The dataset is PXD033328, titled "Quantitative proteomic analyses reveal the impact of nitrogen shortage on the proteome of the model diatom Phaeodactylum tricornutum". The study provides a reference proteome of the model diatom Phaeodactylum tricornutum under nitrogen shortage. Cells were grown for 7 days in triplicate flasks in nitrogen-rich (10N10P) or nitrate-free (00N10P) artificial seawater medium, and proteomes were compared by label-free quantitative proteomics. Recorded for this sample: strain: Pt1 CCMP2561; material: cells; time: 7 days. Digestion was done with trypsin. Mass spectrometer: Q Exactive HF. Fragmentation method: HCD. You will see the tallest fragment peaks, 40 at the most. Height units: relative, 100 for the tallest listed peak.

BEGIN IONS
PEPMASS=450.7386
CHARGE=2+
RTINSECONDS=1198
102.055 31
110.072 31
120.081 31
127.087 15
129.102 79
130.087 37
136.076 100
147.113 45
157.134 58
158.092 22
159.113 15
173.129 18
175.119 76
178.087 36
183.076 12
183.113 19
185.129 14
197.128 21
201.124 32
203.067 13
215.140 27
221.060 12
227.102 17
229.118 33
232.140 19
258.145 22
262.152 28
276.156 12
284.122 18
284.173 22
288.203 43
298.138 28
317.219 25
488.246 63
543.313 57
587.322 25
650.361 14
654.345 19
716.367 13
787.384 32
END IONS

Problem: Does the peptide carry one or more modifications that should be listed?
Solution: The answer is no.

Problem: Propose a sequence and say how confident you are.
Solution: IDEPEGLK
Probability correct: 99%
Other contenders: none

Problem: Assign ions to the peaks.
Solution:
y1 +K	147.113
y3 +GL	317.219
y5 +PE	543.313
y7 +DE	787.384
b2 +ID	229.118
y1-H2O	129.102
y1-NH3	130.087
y6-H2O	654.345
a2	201.124
int(PEG)	284.122
imm(E)	102.055

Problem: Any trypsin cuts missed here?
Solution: Missed cleavages: none.

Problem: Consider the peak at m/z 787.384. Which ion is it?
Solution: m/z 787.384 corresponds to y7, i.e. the last 7 residues (DEPEGLK), charge 1+.